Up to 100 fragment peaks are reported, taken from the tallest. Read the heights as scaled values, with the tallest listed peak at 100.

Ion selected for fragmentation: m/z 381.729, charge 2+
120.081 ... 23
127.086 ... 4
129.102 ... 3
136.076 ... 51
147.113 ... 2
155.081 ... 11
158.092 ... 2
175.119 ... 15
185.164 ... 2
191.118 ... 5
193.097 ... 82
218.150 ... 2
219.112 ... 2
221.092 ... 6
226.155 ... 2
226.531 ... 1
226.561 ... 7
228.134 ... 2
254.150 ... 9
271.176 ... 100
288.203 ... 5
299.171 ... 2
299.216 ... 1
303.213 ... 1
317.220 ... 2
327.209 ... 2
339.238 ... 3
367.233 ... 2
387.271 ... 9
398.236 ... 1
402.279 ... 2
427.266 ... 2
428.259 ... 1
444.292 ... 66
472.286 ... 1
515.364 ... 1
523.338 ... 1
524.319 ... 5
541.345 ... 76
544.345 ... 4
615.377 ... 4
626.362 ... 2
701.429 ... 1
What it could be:
- FAVQVAK (confidence 0.90)
PTMs: none; Chemical formula: C36H59N9O9; Theoretical neutral mass: 761.4436 Da; Explained intensity: 9%; Cleavages seen: 5 of 6; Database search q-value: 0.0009; Protein: Transcription termination/antitermination protein NusA (nusA, A0ABX5QPX6); Protein's organism: Fervidobacterium changbaicum; Observed mass: 761.443 Da
Identified fragments: [(120.081, "Imm-F"), (129.102, "y1-H2O"), (147.113, "y1"), (191.118, "a2"), (218.150, "y2"), (219.112, "b2"), (317.220, "y3"), (427.266, "y4-H2O"), (544.345, "y5"), (615.377, "y6")]
Probable co-eluting peptide: RGLIGEIVKR (3+), giving y1 175.119, y2 303.213, y3 402.279, y4 515.364, b6 626.362, y6 701.429

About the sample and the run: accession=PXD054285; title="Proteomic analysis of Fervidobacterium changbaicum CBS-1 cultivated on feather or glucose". Sample origin: Fervidobacterium changbaicum. The sample: strain: CBS-1; genome: CP026721. enzyme=trypsin. Instrument = Orbitrap Exploris 480.